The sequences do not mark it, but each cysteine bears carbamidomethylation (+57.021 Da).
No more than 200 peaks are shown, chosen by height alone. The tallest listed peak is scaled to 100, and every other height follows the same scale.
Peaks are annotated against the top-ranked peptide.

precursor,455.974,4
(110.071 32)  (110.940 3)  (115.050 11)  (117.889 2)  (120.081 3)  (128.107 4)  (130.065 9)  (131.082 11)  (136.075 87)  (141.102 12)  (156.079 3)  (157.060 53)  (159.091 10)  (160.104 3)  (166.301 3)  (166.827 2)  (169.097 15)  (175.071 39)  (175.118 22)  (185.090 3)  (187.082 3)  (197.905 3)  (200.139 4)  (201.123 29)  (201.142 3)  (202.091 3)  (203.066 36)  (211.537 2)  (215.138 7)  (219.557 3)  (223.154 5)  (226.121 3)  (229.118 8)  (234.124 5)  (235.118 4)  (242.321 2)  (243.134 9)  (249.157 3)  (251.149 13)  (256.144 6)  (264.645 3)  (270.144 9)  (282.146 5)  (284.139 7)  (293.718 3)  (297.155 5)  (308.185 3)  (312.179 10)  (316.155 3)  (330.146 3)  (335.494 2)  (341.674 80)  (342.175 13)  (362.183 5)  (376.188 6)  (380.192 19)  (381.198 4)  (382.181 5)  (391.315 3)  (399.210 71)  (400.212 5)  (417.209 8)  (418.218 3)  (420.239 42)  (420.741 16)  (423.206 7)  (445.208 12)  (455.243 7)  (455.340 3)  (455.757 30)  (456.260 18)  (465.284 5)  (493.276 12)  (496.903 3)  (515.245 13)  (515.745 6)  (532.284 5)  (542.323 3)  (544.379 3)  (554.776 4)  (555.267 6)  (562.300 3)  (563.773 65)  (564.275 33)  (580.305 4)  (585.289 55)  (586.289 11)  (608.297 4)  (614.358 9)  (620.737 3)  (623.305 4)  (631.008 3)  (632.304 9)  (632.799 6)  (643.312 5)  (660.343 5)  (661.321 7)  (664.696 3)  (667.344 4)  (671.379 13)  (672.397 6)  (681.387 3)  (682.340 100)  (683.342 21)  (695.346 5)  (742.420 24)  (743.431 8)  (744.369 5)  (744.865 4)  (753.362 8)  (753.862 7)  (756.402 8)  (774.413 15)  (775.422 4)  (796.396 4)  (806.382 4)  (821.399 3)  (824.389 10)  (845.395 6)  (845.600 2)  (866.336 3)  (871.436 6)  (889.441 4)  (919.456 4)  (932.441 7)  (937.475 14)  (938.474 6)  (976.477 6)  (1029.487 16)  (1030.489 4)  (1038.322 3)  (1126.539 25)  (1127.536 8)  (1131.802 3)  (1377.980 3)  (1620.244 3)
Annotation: y1 at 175.118; y2 at 312.179; y3 at 399.210; y4 at 585.289; y5 at 682.340; y5²⁺ at 341.674; y6 at 845.395; y6²⁺ at 423.206; y7 at 932.441; y8 at 1029.487; y8²⁺ at 515.245; y9 at 1126.539; y9²⁺ at 563.773; y9³⁺ at 376.188; y10²⁺ at 632.304; y12²⁺ at 753.362; b2 at 203.066; b3 at 316.155; b6 at 695.346; b8 at 889.441; b9 at 976.477; y3-H2O at 381.198; y3-NH3 at 382.181; y4-H2O²⁺ at 284.139; y9-H2O²⁺ at 554.776; y9-NH3²⁺ at 555.267; y10-H2O²⁺ at 623.305; y12-H2O²⁺ at 744.369; b8-H2O at 871.436; a2 at 175.071; a6 at 667.344; int DL-CO at 201.123; int LE-CO at 215.138; int LH-CO at 223.154; int DL at 229.118; int HP at 235.118; int LE at 243.134; int LH at 251.149; int PPS at 282.146; int ELH-H2O at 362.183; int ELH at 380.192; int PPSY at 445.208; int LELH at 493.276; imm H at 110.071; imm Y at 136.075; imm W at 159.091; y5²⁺ iso1 at 342.175; y3 iso1 at 400.212; y8²⁺ iso1 at 515.745; y9²⁺ iso1 at 564.275; y4 iso1 at 586.289; y5 iso1 at 683.342; y12-H2O²⁺ iso1 at 744.865; y12²⁺ iso1 at 753.862; y8 iso1 at 1030.489; y9 iso1 at 1127.536
Top hit: SDLELHPPSYPWSHR (0.99)
Share of listed intensity explained: 65% | Organism: Homo sapiens | Residues whose order the peaks leave open: S1-D2, E4-L5

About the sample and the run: The sample is from Homo sapiens. How were the ions fragmented? By HCD.